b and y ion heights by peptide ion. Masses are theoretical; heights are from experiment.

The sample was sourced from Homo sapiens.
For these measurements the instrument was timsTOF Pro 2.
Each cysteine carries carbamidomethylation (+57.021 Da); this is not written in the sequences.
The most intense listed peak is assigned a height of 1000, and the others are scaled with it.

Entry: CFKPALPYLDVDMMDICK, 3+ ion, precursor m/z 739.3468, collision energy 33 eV
359.19:876 b6++
436.20:545 b3
489.25:332 b8++
535.25:691 y4
603.30:713 b10++
666.29:787 y5
710.35:607 b12++
717.38:1000 b6
797.34:320 y6
912.36:444 y7
977.49:814 b8
1011.43:416 y8
1090.58:208 b9
1126.46:315 y9

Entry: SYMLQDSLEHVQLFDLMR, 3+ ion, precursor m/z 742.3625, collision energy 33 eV
251.10:272 b2
382.14:332 b3
534.27:145 y4
623.29:221 b5
644.33:235 y10++
681.34:213 y5
744.39:309 y12++
794.42:176 y6
801.90:255 y13++
865.93:1000 y14++
922.47:278 y15++
922.48:94 y7
987.99:374 y16++
1021.55:198 y8
1287.65:181 y10

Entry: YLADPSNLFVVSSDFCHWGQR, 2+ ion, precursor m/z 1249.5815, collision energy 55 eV
348.19:878 b3
360.20:244 y3
546.28:976 y4
560.27:610 b5
683.34:618 y5
874.43:650 b8
990.44:301 y7
1021.50:740 b9
1120.57:1000 b10
1279.53:350 y10
1378.60:342 y11

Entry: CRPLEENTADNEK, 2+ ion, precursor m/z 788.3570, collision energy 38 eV
505.23:590 y4
656.32:960 b5
677.31:677 y6
899.40:362 b7
1000.45:339 b8
1049.44:1000 y9
1071.49:425 b9
1186.52:653 b10
1259.57:685 y11
1429.60:260 b12

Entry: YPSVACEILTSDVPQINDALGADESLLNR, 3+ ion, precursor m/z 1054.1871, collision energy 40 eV
515.33:638 y4
602.36:210 y5
694.34:1000 y13++
731.40:638 y6
807.33:558 b7
863.44:754 y16++
917.47:696 y8
920.42:471 b8
974.49:768 y9
1014.01:551 y19++
1033.50:449 b9
1064.53:312 y20++
1087.57:174 y10
1435.68:297 b13

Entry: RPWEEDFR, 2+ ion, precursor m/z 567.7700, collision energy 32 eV
254.16:229 b2
322.19:1000 y2
437.21:205 y3
566.26:176 y4
569.28:232 b4
695.30:363 y5
698.33:248 b5
813.35:227 b6
881.38:121 y6
978.43:215 y7